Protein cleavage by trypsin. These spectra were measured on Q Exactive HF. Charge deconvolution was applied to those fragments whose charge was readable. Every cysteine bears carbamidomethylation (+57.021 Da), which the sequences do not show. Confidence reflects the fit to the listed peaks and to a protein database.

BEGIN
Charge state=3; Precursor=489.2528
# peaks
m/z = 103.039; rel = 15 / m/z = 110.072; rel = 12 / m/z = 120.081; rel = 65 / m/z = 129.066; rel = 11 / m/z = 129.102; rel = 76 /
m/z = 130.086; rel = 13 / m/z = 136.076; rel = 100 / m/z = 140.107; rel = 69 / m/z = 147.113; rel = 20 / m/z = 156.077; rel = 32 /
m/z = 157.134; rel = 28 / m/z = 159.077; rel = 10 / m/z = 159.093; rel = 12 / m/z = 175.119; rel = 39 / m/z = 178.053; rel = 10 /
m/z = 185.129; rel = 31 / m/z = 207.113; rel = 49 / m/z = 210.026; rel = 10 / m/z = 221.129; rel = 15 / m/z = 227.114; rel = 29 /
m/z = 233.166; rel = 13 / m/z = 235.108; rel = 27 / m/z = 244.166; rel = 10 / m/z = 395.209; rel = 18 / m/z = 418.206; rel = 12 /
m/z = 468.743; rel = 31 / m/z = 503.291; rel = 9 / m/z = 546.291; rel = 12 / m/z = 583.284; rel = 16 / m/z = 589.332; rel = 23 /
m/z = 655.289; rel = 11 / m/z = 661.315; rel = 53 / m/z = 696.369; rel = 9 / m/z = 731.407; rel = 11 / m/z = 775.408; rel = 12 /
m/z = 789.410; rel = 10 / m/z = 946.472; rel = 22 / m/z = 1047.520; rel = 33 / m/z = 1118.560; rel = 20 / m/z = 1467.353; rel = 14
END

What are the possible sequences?
YALATGNWGEQKK 99%

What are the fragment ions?
* 129.102 = y1-H2O
* 130.086 = y1-NH3
* 136.076 = Y immonium
* 147.113 = y1
* 159.093 = W immonium
* 207.113 = a2
* 235.108 = b2
* 589.332 = y5
* 775.408 = y6
* 946.472 = y8
* 1047.520 = y9
* 1118.560 = y10